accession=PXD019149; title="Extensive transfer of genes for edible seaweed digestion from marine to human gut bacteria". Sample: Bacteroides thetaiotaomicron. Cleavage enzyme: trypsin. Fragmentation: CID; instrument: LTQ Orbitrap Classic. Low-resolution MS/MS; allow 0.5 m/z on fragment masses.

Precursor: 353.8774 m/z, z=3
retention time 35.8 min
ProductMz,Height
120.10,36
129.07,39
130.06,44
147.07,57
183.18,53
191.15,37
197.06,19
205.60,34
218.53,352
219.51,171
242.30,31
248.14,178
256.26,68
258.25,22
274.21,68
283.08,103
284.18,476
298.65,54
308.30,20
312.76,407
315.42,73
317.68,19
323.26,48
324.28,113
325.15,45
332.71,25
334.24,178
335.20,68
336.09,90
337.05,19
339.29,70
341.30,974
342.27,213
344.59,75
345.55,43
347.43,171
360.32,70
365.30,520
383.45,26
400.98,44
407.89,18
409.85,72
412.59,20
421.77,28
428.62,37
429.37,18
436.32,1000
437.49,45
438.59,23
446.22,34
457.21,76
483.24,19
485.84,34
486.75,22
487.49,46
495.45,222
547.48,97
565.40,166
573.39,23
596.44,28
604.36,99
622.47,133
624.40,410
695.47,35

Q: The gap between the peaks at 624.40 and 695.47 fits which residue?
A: Observed 71.07, residue mass 71.04, matched to alanine (A).

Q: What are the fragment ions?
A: 120.10 imm(F); 242.30 b2; 248.14 b5^2; 283.08 y5^2; 312.76 b6^2; 324.28 b3-17; 341.30 b3; 360.32 y7^2; 365.30 y3; 409.85 y8^2; 436.32 y4; 437.49 y4 isotope; 495.45 b5; 565.40 y5; 604.36 y6-18; 622.47 y6; 624.40 b6; 695.47 b7

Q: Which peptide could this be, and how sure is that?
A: {"KIVPGEAFAK": "confident, 99%"}

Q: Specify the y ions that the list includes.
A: y3, y4, y5, y6, y7 and y8.